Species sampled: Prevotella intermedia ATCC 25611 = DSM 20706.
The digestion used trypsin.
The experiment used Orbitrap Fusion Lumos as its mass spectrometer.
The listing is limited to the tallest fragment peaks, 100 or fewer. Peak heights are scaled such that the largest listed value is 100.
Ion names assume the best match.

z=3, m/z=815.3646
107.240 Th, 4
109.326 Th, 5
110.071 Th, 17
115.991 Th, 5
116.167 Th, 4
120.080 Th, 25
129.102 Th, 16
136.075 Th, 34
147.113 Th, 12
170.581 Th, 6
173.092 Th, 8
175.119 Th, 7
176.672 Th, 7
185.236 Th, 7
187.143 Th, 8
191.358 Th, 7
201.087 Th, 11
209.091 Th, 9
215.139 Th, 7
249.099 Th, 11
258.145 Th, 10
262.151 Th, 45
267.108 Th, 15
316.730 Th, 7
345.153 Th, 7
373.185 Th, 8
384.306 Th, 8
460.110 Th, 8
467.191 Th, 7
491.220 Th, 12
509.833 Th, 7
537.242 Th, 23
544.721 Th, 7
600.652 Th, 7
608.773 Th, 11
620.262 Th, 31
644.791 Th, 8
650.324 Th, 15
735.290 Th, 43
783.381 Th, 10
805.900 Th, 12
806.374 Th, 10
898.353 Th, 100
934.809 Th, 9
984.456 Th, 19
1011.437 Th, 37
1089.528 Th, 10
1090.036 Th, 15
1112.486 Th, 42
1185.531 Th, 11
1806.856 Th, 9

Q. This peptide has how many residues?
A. Length: 21 residues.

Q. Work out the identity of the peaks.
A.
- y7, 898.353
- y2, 262.151
- y6, 735.290
- y9, 1112.486
- y8, 1011.437
- Imm-Y, 136.075
- y5, 620.262
- Imm-F, 120.080
- b5, 537.242
- b9, 984.456
- Imm-H, 110.071
- b6, 650.324
- y4, 491.220
- b11, 1185.531
- b2, 201.087
- a2, 173.092
- internal TI-28, 187.143
- y1, 175.119
- internal TI, 215.139

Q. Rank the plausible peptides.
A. AEAQHIGYNSNFTIYDENDSR (confident, 99%)

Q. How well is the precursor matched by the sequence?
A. The calculated value is m/z 815.3632, and the resulting error is +1.8 ppm.